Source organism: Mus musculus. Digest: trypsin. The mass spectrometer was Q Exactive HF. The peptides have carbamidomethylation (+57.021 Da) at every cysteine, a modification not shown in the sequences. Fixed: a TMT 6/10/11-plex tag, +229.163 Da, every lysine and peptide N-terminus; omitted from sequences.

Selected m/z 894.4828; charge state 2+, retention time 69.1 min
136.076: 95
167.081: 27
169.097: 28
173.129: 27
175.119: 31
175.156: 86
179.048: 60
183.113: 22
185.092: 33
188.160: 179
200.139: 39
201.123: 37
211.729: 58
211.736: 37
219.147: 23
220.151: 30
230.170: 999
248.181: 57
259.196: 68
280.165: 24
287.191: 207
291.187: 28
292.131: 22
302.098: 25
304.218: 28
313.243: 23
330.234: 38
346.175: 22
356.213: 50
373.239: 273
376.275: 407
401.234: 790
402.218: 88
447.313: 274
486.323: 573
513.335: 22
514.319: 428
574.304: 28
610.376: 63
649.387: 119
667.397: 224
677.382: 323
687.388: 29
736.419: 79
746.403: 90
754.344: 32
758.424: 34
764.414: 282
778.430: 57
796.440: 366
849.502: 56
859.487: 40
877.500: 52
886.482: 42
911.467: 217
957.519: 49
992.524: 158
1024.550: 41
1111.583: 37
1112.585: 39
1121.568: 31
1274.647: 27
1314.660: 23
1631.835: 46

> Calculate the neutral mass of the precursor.
By the relation M = (m/z − 1.00728) × 2, M is 1786.951 Da.

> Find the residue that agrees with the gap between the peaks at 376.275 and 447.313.
The spacing of 71.038 matches alanine (A), whose residue mass is 71.037.

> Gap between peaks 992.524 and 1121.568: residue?
The step is 129.044; glutamate (E) has residue mass 129.043 and matches it.

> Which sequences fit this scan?
GNIYSLN[+0.9840]EGYAK
Probability correct: 99%
Competing matches: nothing close

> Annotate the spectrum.
376.275 -> y1 +K | 447.313 -> y2 +A | 610.376 -> y3 +Y | 667.397 -> y4 +G | 796.440 -> y5 +E | 911.467 -> y6 +N[+0.9840] | 1024.550 -> y7 +L | 1111.583 -> y8 +S | 1274.647 -> y9 +Y | 287.191 -> b1 +G | 401.234 -> b2 +N | 514.319 -> b3 +I | 677.382 -> b4 +Y | 764.414 -> b5 +S | 877.500 -> b6 +L | 992.524 -> b7 +N[+0.9840] | 1121.568 -> b8 +E | 649.387 -> y4-18 | 778.430 -> y5-18 | 746.403 -> b5-18 | 859.487 -> b6-18 | 259.196 -> a1 | 373.239 -> a2 | 486.323 -> a3 | 736.419 -> a5 | 849.502 -> a6 | 173.129 -> internal SL-28 | 183.113 -> internal SL-18 | 201.123 -> internal SL | 292.131 -> internal GYA | 302.098 -> internal N[+0.9840]EG | 136.076 -> imm(Y) | 230.170 -> tag ion | 1112.585 -> y8+i

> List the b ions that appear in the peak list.
b1, b2, b3, b4, b5, b6, b7 and b8.

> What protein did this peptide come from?
Fructose-1,6-bisphosphatase 1 (Fbp1, Q9QXD6), residues 207 to 218 (other genes whose proteins hold it: 1).